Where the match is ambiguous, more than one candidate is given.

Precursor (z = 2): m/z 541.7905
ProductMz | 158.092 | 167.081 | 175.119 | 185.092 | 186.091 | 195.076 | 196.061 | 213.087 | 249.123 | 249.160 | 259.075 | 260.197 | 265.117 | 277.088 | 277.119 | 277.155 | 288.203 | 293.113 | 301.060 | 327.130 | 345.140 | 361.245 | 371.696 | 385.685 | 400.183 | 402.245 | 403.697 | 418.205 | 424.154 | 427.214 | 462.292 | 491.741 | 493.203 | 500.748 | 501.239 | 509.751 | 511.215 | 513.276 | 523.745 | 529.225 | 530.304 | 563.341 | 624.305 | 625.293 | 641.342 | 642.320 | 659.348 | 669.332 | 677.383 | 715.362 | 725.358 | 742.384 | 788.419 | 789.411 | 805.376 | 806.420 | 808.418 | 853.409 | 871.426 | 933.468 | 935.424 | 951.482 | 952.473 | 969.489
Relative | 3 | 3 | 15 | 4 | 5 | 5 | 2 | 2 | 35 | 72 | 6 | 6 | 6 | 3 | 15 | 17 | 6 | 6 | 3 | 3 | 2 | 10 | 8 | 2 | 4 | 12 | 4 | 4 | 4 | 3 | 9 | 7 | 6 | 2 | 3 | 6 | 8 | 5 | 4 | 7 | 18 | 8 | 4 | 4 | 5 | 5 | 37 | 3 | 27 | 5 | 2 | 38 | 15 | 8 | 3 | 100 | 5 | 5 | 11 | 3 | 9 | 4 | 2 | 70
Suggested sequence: IYENTTTIK
Match confidence: 50%
Not ruled out: IYENTTTLK (prob. 50%)
The I/L forms fit the peaks equally well.
Precursor neutral mass: 1081.566 Da
Annotated peaks for the leading candidate:
806.420	y7
249.160	a2
969.489	y8
677.383	y6
277.155	b2
788.419	y7-18
361.245	y3
462.292	y4
563.341	y5
265.117	int. YE-28
260.197	y2
293.113	int. YE
951.482	y8-18
327.130	int. ENT-18
805.376	b7-18
345.140	int. ENT
Looks chimeric with: FEM[Oxidation]EQNLR (2+, m/z 541.75): y1 175.119, b2 277.119, y2 288.203, y3 402.245, b3 424.154, y4 530.304, y5 659.348, y7 935.424

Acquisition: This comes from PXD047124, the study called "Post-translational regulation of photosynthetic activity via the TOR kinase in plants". Organism of origin: Nicotiana benthamiana. Conditions of this sample: material: leaf; treatment: biotin labelling; time: 2 h; extract: streptavidin enrichment of biotinylated proteins. Digestion protease: trypsin. MS2 spectra: HCD, acquired on Q Exactive.